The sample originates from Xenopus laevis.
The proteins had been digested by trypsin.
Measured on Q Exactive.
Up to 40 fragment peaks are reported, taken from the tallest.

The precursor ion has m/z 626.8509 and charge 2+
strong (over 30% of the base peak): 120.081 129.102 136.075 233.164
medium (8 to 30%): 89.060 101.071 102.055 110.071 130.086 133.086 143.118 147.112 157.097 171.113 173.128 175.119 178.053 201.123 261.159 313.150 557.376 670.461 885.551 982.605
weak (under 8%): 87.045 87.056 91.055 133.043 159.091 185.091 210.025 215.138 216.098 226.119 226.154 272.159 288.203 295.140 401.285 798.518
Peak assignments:
147.112 y1 +K
261.159 b2 +FL
129.102 y1-H2O
130.086 y1-NH3
233.164 a2
87.056 imm(N)
102.055 imm(E)
120.081 imm(F)
Peptide matches:
1. FLENLKDFVK | 0.60
Neutral mass: 1251.687 Da